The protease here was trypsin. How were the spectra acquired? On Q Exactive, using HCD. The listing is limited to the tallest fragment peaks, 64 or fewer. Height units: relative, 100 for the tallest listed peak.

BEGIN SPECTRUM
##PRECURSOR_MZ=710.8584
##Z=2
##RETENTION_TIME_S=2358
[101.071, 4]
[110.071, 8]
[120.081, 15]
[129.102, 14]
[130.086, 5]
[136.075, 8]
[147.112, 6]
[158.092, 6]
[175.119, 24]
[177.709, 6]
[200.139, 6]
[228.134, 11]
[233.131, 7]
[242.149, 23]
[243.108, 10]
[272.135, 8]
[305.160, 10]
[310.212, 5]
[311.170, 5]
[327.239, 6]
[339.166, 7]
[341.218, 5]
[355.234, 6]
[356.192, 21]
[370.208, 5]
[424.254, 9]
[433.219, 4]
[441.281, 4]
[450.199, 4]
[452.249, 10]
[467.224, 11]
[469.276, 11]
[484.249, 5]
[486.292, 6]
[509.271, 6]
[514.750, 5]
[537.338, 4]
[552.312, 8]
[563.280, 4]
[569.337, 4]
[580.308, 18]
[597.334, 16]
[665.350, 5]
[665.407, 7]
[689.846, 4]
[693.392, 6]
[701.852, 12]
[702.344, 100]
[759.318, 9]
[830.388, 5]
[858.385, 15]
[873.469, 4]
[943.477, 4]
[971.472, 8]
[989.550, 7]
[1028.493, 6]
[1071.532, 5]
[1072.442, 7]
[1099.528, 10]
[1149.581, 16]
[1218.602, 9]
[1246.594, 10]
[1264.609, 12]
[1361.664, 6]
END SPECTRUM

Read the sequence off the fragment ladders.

The uncharged mass of the precursor at m/z 710.8584 (2+) is 1419.702 Da.

Reading the y ions from the C-terminus, with water plus a proton (19.018) as the start:
y1 175.119: +156.101 = R
y(n) 989.550: +814.431 = a gap, not read here
y(n) 1149.581: +160.031 = C(+57.02)
y(n) 1264.609: +115.028 = D
Final y -> MH+: 156.10 = R

b series, reading in from the N-terminus, initial value a proton (1.007):
b2 272.135: +271.128 = a gap consistent with D + R
b(n) 759.318: +487.183 = a gap, not read here
b(n) 858.385: +99.067 = V
b(n) 971.472: +113.087 = L/I
b(n) 1028.493: +57.021 = G
b(n) 1099.528: +71.035 = A
b(n) 1246.594: +147.066 = F
MH+ - H2O - last b ion: 156.10 = R

From b 759.318, y 989.550 and the neutral mass: 327.15 = a gap, not read here

Partial sequence: RDC(cam)<gap 327.15>VLGAFR. Any L could be I.

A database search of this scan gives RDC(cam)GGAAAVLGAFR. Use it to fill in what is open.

GGAAA accounts for the 327.15 gap (calc. 327.154).
Peptide mass: 1419.704 Da (calculated).

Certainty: 99%
Fragment matches: 702.344 = precursor-17^2; 175.119 = y1; 242.149 = int(AAV); 1149.581 = y12; 858.385 = b9; 120.081 = imm F; 1264.609 = y13; 701.852 = precursor-18^2; 1099.528 = b12; 305.160 = y2-17; 1246.594 = b13; 759.318 = b8; 1218.602 = a13; 971.472 = b10; 272.135 = b2; 989.550 = y11; 1028.493 = b11; 158.092 = y1-17; 355.234 = int(AAVL); 514.750 = b11^2; 1071.532 = a12; 341.218 = int(AVLG); 830.388 = a9; 943.477 = a10; 433.219 = y4-17